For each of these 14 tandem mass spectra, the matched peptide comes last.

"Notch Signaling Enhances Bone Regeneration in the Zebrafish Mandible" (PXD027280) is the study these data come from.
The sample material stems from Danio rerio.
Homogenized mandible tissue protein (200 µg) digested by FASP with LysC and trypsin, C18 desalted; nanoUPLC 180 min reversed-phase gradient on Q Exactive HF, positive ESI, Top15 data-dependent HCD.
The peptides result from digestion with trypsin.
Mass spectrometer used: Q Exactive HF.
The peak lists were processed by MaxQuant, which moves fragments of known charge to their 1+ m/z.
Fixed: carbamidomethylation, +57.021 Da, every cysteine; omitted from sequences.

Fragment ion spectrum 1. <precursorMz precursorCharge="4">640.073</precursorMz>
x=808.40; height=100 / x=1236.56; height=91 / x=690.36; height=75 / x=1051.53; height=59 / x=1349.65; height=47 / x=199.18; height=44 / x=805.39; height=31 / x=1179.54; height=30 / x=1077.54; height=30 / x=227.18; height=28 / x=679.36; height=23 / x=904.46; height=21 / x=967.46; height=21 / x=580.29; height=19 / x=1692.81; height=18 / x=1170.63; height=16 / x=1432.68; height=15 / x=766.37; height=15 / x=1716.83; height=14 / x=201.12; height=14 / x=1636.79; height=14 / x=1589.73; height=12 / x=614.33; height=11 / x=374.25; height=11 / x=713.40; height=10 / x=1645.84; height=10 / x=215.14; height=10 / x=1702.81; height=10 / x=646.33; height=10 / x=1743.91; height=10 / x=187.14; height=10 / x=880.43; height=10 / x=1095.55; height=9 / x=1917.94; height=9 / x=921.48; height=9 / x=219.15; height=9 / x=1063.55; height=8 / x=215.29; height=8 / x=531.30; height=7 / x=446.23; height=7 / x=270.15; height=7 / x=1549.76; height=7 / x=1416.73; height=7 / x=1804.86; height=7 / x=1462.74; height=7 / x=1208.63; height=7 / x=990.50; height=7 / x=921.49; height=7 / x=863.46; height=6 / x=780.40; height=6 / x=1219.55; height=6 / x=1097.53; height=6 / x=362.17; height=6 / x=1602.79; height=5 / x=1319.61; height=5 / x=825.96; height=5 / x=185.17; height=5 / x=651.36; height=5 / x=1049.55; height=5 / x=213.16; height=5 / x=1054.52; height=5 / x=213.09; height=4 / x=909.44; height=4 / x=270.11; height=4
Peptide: RYPYVEISSILGPDSAYDNNRK
Estimated confidence: confident, 99%
Alternative assignments: none
Chemical formula: C113H173N31O37 | Theoretical neutral mass: 2556.2609 Da | Backbone bonds with an ion: 13 of 21 | Neutral mass: 2556.263 Da
Ions assigned:
ion	m/z
y4	531.30
y5	646.33
y7	880.43
y8	967.46
y10	1179.54
y11	1236.56
y12	1349.65
y13	1462.74
y14	1549.76
y15	1636.79
b4	580.29
b5	679.36
b6	808.40
b7	921.49
b9	1095.55
b10	1208.63
y11-NH3	1219.55
y14-H2O^2+	766.37
b7-NH3	904.46
b8-H2O	990.50
b9-H2O	1077.54
a5	651.36
a6	780.40
IL-CO internal	199.18
IS internal	201.12
PD internal	213.09
IL internal	227.18
GPD internal	270.11

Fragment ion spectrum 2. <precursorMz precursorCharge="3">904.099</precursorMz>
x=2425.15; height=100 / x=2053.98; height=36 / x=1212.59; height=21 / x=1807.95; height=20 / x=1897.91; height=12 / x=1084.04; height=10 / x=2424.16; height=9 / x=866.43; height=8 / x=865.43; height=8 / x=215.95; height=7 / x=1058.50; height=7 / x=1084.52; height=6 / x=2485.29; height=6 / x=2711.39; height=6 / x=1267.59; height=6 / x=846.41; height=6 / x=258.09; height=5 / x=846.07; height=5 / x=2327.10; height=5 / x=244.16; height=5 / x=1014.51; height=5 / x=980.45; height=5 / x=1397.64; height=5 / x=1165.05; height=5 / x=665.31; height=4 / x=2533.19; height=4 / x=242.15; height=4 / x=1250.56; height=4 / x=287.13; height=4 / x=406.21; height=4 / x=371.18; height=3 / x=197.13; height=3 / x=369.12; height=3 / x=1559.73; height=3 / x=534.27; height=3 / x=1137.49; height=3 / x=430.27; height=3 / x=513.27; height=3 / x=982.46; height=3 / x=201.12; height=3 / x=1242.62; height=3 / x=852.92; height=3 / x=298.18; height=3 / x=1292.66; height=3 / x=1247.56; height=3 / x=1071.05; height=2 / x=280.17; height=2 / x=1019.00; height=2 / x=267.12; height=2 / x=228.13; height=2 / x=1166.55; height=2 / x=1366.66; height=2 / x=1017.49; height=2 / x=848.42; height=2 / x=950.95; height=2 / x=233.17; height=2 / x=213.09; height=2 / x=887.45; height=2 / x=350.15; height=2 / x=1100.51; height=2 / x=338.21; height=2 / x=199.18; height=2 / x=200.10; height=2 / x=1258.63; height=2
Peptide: SAQPCLGVYRPDVTWDSIMQCVK
Estimated confidence: confident, 99%
Alternative assignments: none
Chemical formula: C117H184N32O36S3 | Theoretical neutral mass: 2709.2713 Da | Backbone bonds with an ion: 13 of 22 | Neutral mass: 2709.275 Da
Ions assigned:
ion	m/z
y3	406.21
y4	534.27
y5	665.31
y7	865.43
y8	980.45
y9	1166.55
y10	1267.59
y11	1366.66
y15	1897.91
y17	2053.98
y18^2+	1084.04
y19	2327.10
y20	2424.16
y20^2+	1212.59
b3	287.13
y7-NH3	848.42
y10-NH3	1250.56
PCL internal	371.18

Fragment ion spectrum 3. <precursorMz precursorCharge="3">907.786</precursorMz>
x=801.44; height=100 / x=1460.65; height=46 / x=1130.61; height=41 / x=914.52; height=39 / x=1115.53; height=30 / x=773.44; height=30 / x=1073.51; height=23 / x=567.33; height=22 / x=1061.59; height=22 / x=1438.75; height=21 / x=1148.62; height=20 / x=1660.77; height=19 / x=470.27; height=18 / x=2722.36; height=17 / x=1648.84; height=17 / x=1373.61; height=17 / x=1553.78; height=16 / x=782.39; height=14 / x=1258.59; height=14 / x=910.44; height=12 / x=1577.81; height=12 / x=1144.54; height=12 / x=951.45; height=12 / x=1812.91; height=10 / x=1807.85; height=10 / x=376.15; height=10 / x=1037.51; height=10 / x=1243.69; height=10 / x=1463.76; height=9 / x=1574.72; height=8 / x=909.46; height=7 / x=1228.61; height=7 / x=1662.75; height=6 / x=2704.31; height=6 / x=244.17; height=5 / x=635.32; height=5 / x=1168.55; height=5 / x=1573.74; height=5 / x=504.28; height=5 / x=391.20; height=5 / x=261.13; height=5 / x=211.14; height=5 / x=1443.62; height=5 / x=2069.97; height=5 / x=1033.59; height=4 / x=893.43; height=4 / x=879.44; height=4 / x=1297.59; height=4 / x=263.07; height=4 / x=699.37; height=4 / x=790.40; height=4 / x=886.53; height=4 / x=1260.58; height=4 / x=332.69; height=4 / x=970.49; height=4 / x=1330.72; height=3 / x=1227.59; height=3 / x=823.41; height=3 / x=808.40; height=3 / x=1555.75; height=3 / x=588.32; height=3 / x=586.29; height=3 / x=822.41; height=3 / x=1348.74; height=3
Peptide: RIEAPPHIFSISDNAYQFMLTDR
Estimated confidence: confident, 99%
Alternative assignments: none
Chemical formula: C122H185N33O36S | Theoretical neutral mass: 2720.3381 Da | Backbone bonds with an ion: 17 of 22 | Neutral mass: 2720.336 Da
Ions assigned:
ion	m/z
y3	391.20
y4	504.28
y5	635.32
y6	782.39
y7	910.44
y8	1073.51
y9	1144.54
y10	1258.59
y11	1373.61
y12	1460.65
y13	1573.74
y14	1660.77
y15	1807.85
b4	470.27
b5	567.33
b6^2+	332.69
b7	801.44
b8	914.52
b9	1061.59
b10	1148.62
b12	1348.74
b13	1463.76
b14	1577.81
b15	1648.84
b17^2+	970.49
y12-NH3	1443.62
b10-H2O	1130.61
b11-H2O	1243.69
b12-H2O	1330.72
a7	773.44
a8	886.53
a9	1033.59

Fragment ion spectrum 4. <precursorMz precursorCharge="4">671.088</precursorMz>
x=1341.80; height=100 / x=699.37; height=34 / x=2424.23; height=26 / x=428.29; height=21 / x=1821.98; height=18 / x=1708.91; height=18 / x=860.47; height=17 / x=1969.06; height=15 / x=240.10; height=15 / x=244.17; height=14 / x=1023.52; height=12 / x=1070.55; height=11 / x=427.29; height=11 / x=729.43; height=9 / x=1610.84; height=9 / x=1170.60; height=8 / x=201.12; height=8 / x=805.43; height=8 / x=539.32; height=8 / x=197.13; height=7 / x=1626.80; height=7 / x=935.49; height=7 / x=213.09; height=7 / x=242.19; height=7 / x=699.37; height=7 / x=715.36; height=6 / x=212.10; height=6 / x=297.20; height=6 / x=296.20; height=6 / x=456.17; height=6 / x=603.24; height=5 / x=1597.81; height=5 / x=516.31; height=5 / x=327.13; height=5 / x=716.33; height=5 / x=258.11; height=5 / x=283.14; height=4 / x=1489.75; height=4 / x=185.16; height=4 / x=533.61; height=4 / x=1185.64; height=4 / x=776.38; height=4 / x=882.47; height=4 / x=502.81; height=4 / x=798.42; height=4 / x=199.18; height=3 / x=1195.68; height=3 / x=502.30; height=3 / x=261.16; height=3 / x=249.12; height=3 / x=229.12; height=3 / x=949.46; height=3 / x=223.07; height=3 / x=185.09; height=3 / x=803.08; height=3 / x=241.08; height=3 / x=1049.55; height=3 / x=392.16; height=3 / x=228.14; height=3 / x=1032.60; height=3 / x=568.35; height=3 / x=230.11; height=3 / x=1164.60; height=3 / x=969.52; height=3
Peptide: EQPDNEFLVSSHIHLHVPEGATPK
Estimated confidence: fairly confident, 90%
Alternative assignments: none
Chemical formula: C119H181N33O38 | Theoretical neutral mass: 2680.3245 Da | Backbone bonds with an ion: 11 of 23 | Neutral mass: 2680.323 Da
Ions assigned:
ion	m/z
y2	244.17
y7	699.37
y8	798.42
y9	935.49
y11	1185.64
y15^2+	805.43
y16	1708.91
y17	1821.98
y18	1969.06
y19^2+	1049.55
y22	2424.23
b2	258.11
y5-H2O^2+	228.14
b2-H2O	240.10
b2-NH3	241.08
a2	230.11
PDN internal	327.13
PDNE internal	456.17
PDNEF internal	603.24

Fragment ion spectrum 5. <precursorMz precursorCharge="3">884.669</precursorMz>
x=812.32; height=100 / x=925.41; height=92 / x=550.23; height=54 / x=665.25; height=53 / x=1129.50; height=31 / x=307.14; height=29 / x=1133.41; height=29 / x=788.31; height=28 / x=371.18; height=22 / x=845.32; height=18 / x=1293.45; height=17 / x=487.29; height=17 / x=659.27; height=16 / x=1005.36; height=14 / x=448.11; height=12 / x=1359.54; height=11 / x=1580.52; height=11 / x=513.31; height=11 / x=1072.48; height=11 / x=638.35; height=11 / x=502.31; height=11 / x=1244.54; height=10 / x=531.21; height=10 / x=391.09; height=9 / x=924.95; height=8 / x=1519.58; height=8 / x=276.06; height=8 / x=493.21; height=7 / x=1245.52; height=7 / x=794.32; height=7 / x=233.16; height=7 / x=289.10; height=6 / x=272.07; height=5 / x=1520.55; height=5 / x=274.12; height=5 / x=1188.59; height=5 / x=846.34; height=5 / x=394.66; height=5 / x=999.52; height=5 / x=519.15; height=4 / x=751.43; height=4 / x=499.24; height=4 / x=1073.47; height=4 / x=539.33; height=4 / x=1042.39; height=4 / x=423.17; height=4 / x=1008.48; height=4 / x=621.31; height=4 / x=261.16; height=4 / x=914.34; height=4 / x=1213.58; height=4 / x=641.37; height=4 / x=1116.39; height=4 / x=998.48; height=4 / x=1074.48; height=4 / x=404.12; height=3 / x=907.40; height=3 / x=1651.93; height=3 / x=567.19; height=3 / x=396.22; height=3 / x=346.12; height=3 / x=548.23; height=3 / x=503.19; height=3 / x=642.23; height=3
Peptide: CPLCQEGCQCDDGFLFDGGECK
Estimated confidence: confident, 98%
Alternative assignments: none
Chemical formula: C106H158N30O40S5 | Theoretical neutral mass: 2650.9855 Da | Backbone bonds with an ion: 17 of 21 | Neutral mass: 2650.985 Da
Ions assigned:
ion	m/z
y2	307.14
y4	493.21
y5	550.23
y6	665.25
y7	812.32
y8	925.41
y9	1072.48
y10	1129.50
y11	1244.54
y12	1359.54
y13	1519.58
b3	371.18
b4	531.21
b5	659.27
b6	788.31
b7	845.32
b8	1005.36
b9	1133.41
b10	1293.45
b13	1580.52
y7-H2O	794.32
y8-H2O	907.40
b9-NH3	1116.39
FL-CO internal	233.16
FL internal	261.16
LC internal	274.12
CD internal	276.06
CQ internal	289.10
GCQ internal	346.12
CDD internal	391.09
QCD internal	404.12
CDDG internal	448.11
PLCQ internal	499.24

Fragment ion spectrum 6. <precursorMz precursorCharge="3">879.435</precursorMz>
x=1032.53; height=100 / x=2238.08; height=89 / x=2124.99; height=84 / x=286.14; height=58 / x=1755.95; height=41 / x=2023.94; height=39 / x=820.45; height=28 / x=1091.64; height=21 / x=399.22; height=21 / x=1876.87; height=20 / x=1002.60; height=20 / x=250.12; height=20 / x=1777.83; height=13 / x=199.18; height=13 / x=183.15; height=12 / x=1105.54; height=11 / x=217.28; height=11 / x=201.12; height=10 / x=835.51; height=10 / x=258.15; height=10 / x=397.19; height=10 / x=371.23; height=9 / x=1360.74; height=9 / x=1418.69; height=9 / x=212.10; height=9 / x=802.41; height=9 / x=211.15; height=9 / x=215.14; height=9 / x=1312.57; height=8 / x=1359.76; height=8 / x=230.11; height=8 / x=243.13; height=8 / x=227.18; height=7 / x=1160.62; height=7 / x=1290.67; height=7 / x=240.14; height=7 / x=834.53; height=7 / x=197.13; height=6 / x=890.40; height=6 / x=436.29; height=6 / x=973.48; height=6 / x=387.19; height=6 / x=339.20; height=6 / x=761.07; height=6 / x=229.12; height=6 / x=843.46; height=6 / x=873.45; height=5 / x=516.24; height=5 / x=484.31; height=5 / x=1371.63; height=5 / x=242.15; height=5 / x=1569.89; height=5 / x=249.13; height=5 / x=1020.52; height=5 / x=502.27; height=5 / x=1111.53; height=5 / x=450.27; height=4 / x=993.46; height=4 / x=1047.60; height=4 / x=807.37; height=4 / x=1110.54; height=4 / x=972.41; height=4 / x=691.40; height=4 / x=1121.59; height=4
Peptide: GDLILTFVDDEEEKPDGFVWGVR
Estimated confidence: fairly confident, 90%
Alternative assignments: none
Chemical formula: C120H178N28O39 | Theoretical neutral mass: 2635.2806 Da | Backbone bonds with an ion: 9 of 22 | Neutral mass: 2635.283 Da
Ions assigned:
ion	m/z
y7	820.45
y9	1032.53
y10	1160.62
y12	1418.69
y16	1876.87
y17	2023.94
y18	2124.99
y19	2238.08
b3	286.14
b4	399.22
y19-H2O^2+	1110.54
a3	258.15
a4	371.23
LT-H2O internal	197.13
LI-CO internal	199.18
DL-CO internal	201.12
LT internal	215.14
LI internal	227.18
DL internal	229.12
TF internal	249.13
PDGFV internal	516.24

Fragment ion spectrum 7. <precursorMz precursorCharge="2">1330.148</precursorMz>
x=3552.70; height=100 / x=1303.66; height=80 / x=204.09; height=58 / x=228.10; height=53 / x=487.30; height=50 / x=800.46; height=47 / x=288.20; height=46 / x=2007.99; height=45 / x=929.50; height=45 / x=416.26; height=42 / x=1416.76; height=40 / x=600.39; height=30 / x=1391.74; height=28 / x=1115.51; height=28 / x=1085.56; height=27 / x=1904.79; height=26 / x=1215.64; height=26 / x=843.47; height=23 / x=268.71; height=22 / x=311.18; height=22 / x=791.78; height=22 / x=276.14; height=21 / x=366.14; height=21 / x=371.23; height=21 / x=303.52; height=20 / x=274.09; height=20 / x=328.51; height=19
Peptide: YSAM[Oxidation]LAGYQNQINM[Oxidation]LEAELAQLR
Estimated confidence: fairly confident, 90%
Alternative assignments: none
Chemical formula: C114H183N31O38S2 | Theoretical neutral mass: 2658.2782 Da | Backbone bonds with an ion: 8 of 22 | Neutral mass: 2658.281 Da
Ions assigned:
ion	m/z
y2	288.20
y3	416.26
y4	487.30
y5	600.39
y7	800.46
y8	929.50
y11	1303.66
y12	1416.76

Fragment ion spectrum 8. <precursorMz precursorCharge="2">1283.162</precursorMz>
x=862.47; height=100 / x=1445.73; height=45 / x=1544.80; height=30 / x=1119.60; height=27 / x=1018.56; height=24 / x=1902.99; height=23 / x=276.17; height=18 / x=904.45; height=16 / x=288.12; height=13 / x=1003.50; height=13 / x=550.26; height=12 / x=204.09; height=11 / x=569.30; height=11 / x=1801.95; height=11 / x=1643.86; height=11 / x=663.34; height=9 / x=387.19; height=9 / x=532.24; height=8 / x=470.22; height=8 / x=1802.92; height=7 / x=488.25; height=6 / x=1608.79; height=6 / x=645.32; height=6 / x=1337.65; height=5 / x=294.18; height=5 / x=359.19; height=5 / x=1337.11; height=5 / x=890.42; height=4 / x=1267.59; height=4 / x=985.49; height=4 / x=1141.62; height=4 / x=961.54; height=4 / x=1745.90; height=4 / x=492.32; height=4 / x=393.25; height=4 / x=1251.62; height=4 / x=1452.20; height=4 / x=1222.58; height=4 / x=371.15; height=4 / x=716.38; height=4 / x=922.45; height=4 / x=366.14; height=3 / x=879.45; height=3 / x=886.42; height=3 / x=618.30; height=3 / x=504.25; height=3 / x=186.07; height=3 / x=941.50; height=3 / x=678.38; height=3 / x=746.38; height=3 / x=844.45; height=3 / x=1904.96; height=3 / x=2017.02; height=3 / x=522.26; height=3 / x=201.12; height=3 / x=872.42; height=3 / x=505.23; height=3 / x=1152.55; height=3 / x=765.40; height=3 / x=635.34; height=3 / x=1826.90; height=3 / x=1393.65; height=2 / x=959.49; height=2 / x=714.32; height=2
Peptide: TADVYITGTVVYYTGVPSGEVVFK
Estimated confidence: confident, 99%
Alternative assignments: none
Chemical formula: C120H181N25O37 | Theoretical neutral mass: 2564.3050 Da | Backbone bonds with an ion: 16 of 23 | Neutral mass: 2564.309 Da
Ions assigned:
ion	m/z
y2	294.18
y3	393.25
y4	492.32
y6	678.38
y8	862.47
y9	961.54
y10	1018.56
y11	1119.60
y13	1445.73
y14	1544.80
y15	1643.86
y17	1801.95
y18	1902.99
b3	288.12
b4	387.19
b5	550.26
b6	663.34
b9	922.45
y8-H2O	844.45
b5-H2O	532.24
b6-H2O	645.32
b7-H2O	746.38
b9-H2O	904.45
b10-H2O	1003.50
a4	359.19
a5	522.26
a6	635.34
TV internal	201.12
PSGE internal	371.15
PSGEV internal	470.22

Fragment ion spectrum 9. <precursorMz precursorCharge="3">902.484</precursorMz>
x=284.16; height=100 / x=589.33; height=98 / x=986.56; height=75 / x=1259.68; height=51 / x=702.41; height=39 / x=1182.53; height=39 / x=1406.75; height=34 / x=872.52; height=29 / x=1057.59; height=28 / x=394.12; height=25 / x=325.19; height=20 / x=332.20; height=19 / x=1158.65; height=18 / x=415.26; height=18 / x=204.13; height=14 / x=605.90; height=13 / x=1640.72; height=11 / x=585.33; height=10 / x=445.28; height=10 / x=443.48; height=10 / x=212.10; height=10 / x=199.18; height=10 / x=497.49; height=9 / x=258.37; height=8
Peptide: STLITDGSSPINLFTTANGLLGSLQGK
Estimated confidence: fairly confident, 90%
Alternative assignments: none
Chemical formula: C118H197N31O41 | Theoretical neutral mass: 2704.4283 Da | Backbone bonds with an ion: 12 of 26 | Neutral mass: 2704.430 Da
Ions assigned:
ion	m/z
y2	204.13
y3	332.20
y4	445.28
y6	589.33
y7	702.41
y9	872.52
y10	986.56
y11	1057.59
y12	1158.65
y13	1259.68
y14	1406.75
b4	415.26
b3-H2O	284.16
PIN internal	325.19

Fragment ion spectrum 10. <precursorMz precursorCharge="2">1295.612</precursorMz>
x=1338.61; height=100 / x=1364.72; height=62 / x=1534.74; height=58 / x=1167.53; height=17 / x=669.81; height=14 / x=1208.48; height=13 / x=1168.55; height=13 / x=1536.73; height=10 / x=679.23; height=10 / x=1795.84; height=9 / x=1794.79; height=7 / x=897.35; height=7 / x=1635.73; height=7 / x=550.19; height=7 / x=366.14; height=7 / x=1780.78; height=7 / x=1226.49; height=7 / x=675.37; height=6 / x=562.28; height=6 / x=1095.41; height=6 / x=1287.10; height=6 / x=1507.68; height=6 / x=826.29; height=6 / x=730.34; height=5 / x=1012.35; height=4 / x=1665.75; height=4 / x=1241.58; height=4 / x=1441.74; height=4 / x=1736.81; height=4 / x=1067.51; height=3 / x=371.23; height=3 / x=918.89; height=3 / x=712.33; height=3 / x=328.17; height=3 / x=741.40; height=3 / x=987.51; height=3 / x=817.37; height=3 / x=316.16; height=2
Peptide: [Gln->pyro-Glu]-QGEHDEFADTIPVSEQEFIFIR
Estimated confidence: fairly confident, 90%
Alternative assignments: none
Chemical formula: C117H168N28O39 | Theoretical neutral mass: 2589.2023 Da | Backbone bonds with an ion: 6 of 21 | Neutral mass: 2589.209 Da
Ions assigned:
ion	m/z
y11	1364.72
b5	550.19
b6	679.23
b7	826.29
b8	897.35
b9	1012.35
b11	1226.49
b10-H2O	1095.41
b11-H2O	1208.48
precursor-NH3^2+	1287.10

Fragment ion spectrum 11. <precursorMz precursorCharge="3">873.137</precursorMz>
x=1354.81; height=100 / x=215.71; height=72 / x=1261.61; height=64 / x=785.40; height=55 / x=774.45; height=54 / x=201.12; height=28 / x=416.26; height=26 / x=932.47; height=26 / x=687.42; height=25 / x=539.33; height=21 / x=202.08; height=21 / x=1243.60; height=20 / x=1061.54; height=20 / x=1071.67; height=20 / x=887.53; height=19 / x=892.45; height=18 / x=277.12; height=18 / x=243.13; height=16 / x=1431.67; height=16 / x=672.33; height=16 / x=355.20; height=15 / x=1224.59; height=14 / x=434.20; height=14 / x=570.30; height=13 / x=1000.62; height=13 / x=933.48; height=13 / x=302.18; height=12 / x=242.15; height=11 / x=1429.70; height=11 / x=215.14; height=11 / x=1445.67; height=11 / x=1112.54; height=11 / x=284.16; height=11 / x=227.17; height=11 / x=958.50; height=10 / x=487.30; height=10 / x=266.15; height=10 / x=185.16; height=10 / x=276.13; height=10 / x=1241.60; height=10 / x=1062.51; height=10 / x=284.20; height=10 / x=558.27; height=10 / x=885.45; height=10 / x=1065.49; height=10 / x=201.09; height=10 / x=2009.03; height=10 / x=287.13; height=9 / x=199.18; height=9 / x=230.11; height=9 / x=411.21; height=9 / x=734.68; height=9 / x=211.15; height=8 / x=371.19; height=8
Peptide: MVACIVLFEAEPSVALISSLAGALR
Estimated confidence: fairly confident, 90%
Alternative assignments: none
Chemical formula: C117H197N29O34S2 | Theoretical neutral mass: 2616.4019 Da | Backbone bonds with an ion: 8 of 24 | Neutral mass: 2616.389 Da
Ions assigned:
ion	m/z
y4	416.26
y5	487.30
y7	687.42
y8	774.45
y9	887.53
y10	1000.62
y11	1071.67
y14	1354.81
b13-H2O	1429.70
LAG internal	242.15
PSV-H2O internal	266.15
PSV internal	284.16
VAL internal	284.20
PSVA internal	355.20

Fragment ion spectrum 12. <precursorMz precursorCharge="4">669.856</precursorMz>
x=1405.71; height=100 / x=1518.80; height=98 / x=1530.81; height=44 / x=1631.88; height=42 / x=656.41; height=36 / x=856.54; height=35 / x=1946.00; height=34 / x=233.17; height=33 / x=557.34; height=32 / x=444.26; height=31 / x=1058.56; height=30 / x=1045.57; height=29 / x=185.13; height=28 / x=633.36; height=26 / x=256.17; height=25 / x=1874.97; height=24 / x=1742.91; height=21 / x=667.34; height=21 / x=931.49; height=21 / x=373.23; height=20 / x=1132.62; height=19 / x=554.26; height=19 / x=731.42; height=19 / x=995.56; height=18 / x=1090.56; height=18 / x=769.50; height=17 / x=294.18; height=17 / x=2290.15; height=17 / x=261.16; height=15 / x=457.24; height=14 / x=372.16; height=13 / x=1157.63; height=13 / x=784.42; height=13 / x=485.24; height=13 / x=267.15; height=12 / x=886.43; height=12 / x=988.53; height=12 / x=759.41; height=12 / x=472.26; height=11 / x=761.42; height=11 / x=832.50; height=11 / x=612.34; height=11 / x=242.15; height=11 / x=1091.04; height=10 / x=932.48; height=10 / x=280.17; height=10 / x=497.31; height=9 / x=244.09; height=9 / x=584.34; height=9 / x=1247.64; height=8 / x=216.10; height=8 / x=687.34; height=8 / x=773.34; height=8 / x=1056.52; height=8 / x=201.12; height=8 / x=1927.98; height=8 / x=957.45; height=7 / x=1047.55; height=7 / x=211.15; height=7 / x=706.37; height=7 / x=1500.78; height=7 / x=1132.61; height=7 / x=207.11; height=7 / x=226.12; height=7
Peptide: IAALQSFADQLISADHYAKPEIFK
Estimated confidence: confident, 99%
Alternative assignments: none
Chemical formula: C124H190N30O36 | Theoretical neutral mass: 2675.3959 Da | Backbone bonds with an ion: 15 of 23 | Neutral mass: 2675.395 Da
Ions assigned:
ion	m/z
y2	294.18
y5	633.36
y7	832.50
y8	995.56
y9	1132.62
y10	1247.64
y12	1405.71
y13	1518.80
y14	1631.88
y16	1874.97
y17	1946.00
y19^2+	1090.56
b2	185.13
b3	256.17
b5	497.31
b6	584.34
y13-H2O	1500.78
y15-NH3	1742.91
y17-H2O	1927.98
y20-H2O	2290.15
IS internal	201.12
QS internal	216.10
IF-CO internal	233.17
LQ internal	242.15
DQ internal	244.09
IF internal	261.16

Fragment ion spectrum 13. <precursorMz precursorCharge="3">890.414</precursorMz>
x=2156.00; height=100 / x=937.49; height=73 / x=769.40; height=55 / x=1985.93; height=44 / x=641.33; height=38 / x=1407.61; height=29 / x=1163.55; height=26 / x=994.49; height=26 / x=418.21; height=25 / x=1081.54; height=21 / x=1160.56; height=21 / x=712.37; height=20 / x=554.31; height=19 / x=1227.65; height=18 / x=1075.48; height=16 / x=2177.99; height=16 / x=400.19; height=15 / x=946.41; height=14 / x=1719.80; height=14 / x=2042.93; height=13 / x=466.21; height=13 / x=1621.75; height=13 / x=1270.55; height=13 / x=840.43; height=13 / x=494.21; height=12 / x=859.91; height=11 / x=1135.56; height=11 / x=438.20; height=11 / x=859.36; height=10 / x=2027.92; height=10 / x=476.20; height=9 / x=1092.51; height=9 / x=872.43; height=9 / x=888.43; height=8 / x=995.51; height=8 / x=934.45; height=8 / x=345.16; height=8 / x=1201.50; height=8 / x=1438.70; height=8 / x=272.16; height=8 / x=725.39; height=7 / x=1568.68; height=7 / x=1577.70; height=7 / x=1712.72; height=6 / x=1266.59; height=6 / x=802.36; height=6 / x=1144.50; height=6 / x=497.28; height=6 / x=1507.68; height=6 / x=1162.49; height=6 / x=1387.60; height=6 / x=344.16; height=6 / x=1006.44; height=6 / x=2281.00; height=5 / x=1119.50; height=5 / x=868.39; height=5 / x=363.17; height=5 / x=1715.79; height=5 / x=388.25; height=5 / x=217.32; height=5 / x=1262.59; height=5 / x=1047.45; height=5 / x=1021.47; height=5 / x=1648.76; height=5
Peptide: TFAANHPECLEHVAASSGSGAADLEK
Estimated confidence: fairly confident, 90%
Alternative assignments: none
Chemical formula: C112H173N33O41S | Theoretical neutral mass: 2668.2187 Da | Backbone bonds with an ion: 9 of 25 | Neutral mass: 2668.220 Da
Ions assigned:
ion	m/z
y10	934.45
y11	1021.47
y12	1092.51
y13	1163.55
y20	2027.92
b8	868.39
b11	1270.55
b12	1407.61
b14	1577.70
b15	1648.76
b23	2281.00
y12-NH3	1075.48

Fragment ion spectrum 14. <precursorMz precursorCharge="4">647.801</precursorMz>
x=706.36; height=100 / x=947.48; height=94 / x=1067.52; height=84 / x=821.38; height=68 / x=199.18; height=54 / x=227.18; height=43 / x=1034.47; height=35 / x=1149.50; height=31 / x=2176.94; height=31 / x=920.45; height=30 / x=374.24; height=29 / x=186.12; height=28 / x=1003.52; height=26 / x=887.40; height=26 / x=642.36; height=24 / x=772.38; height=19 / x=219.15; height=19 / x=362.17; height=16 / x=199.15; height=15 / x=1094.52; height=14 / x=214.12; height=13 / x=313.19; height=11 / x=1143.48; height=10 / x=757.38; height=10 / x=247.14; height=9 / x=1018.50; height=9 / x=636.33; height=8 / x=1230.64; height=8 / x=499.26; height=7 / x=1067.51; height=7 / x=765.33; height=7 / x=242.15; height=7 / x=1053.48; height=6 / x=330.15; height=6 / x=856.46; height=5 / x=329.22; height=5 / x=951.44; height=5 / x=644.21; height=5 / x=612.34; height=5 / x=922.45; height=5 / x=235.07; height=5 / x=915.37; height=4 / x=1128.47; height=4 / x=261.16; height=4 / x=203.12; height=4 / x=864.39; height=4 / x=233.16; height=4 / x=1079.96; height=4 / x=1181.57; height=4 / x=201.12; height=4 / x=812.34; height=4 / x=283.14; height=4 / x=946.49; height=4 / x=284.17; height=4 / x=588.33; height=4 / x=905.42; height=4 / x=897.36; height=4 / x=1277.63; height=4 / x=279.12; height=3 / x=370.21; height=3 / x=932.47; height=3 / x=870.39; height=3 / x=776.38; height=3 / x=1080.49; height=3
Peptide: VVNVSSCGHDLGTIDFDCINTHK
Estimated confidence: fairly confident, 90%
Alternative assignments: none
Chemical formula: C108H170N32O38S2 | Theoretical neutral mass: 2587.1795 Da | Backbone bonds with an ion: 10 of 22 | Neutral mass: 2587.175 Da
Ions assigned:
ion	m/z
y2	284.17
y4	499.26
y5	612.34
y6	772.38
y7	887.40
y8	1034.47
y9	1149.50
y19	2176.94
b2	199.15
b3	313.19
y7-NH3	870.39
y19-H2O^2+	1079.96